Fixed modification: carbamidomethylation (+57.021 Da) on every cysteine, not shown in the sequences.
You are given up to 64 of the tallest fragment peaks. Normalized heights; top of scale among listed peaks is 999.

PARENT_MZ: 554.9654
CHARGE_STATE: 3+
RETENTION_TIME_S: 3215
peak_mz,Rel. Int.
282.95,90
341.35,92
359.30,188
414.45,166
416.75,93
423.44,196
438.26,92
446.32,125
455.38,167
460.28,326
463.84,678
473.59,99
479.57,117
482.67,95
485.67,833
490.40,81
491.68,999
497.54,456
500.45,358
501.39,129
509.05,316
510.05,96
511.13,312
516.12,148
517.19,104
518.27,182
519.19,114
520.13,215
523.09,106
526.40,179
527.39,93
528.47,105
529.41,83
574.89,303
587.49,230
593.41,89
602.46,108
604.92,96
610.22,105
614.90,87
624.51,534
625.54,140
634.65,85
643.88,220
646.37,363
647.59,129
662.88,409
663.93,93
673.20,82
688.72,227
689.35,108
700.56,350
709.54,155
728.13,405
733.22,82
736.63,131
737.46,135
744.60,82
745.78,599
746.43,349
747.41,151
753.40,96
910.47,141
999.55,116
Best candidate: ATPGQVAQYTVSTLAR
Probability correct: 99%
Chemical formula: C72H119N21O24 | Theoretical neutral mass: 1661.8737 Da | Precursor mass error: +0.4 ppm | Share of listed intensity explained: 26% | Cleavages seen: 8 of 15 | Protein: Fructose-bisphosphate aldolase (TCDM_01107, V5DRF2) | Location: 254-269 | Organism: Trypanosoma cruzi
What each peak is:
| m/z | ion |
|---|---|
| 745.78 | y14++ |
| 646.37 | y6+ |
| 500.45 | b10-H2O++ |
| 700.56 | b14-H2O++ |
| 460.28 | y4+ |
| 509.05 | b10++ |
| 520.13 | y9++ |
| 359.30 | y3+ |
| 455.38 | b5+ |
| 709.54 | b14++ |
| 910.47 | y8+ |
| 602.46 | b12++ |
| 753.40 | b8+ |
| 604.92 | y11++ |
| 438.26 | b5-NH3+ |

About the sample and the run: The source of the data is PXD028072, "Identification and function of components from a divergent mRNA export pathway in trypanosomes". The sample material stems from Trypanosoma cruzi Dm28c. The sample: strain: Dm28c; genotype: wild type. Proteolysis: trypsin. Analysis was carried out on LTQ Orbitrap XL ETD. The fragment scans are low resolution (about ±0.5 m/z).